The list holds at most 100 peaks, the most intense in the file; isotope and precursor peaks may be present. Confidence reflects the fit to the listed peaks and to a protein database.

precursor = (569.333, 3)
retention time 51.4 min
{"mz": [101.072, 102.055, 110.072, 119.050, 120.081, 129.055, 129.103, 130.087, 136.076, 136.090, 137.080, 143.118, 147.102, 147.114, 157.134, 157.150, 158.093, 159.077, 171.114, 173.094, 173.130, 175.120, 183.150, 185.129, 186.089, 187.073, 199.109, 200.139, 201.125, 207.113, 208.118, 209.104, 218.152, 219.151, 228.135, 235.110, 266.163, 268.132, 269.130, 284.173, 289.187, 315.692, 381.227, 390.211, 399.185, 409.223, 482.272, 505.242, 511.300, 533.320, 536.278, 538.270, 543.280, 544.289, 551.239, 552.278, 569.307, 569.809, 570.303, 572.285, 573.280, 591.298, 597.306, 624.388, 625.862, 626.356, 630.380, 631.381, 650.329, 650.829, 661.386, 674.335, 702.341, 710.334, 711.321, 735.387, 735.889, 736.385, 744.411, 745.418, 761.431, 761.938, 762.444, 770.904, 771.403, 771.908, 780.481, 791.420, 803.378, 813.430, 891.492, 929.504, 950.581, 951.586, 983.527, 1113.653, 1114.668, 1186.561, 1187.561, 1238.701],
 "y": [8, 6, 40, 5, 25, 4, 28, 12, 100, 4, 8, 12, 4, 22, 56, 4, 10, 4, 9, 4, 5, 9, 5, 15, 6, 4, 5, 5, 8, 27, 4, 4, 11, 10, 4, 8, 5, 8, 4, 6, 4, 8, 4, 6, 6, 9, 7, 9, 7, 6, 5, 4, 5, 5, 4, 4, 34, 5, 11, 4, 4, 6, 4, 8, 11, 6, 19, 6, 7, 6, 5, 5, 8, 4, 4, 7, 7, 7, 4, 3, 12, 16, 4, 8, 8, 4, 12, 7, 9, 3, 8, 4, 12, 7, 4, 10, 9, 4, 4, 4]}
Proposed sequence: ALSLAHYGIGVINLHK - 99%
Mods: none | Cleavages seen: 12 of 15 | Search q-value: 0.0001 | Neutral mass: 1704.977 Da
Peak annotations: 110.07 immonium H, 129.10 y1-H2O+, 130.09 y1-NH3+, 136.08 immonium Y, 137.08 immonium Y iso1, 147.11 y1+, 157.13 a2+, 185.13 b2+, 228.14 int GIG, 266.16 y2-H2O+, 284.17 y2+, 409.22 int SLAH, 511.30 y4+, 624.39 y5+, 625.86 y11++, 661.39 y12++, 761.43 y14++, 761.94 y14++ iso1, 762.44 y14++ iso2, 780.48 y7+, 813.43 b8+, 950.58 y9+, 951.59 y9+ iso1, 983.53 b10+, 1113.65 y10+

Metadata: Biological source: Saccharomyces cerevisiae. Sample details: material: mitochondria; genotype: fmp40 deletion; method: Orbitrap Exploris 480, DDA positive mode. Digestion protease: trypsin. Fragment ions were generated by HCD.